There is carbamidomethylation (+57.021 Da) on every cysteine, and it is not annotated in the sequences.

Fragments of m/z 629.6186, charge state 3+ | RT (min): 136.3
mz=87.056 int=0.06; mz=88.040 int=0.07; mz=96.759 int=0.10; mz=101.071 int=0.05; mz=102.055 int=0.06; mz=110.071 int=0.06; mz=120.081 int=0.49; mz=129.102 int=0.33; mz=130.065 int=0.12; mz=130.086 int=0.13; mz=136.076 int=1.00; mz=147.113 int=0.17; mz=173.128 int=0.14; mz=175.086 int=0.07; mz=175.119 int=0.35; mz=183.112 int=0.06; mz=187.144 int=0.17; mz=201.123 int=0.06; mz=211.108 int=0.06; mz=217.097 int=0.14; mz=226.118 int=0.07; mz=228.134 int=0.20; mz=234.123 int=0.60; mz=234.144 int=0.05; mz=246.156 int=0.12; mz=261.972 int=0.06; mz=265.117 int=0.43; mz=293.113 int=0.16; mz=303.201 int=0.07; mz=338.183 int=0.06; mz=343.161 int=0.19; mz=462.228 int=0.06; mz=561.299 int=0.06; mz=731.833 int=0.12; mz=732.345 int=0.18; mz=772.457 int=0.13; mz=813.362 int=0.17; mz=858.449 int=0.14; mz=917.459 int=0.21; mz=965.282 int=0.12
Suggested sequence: NFYDSDEVGKDEAIER, strong, 90%
Modified residues: none; Elemental formula: C80H119N21O32; Precursor error: +0.5 ppm; Intensity explained: 48%; Bond coverage: 5 of 15; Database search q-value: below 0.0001
Fragment matches:
87.056,a1
88.040,immonium D
102.055,immonium E
120.081,immonium F
136.076,immonium Y
175.119,y1
234.123,a2
731.833,y13^2
732.345,y6
813.362,y14^2
917.459,y8

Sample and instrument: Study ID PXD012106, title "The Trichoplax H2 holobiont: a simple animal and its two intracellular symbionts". Material from Trichoplax sp. H2 was analysed. Digestion was done with trypsin. Acquisition: HCD on Q Exactive.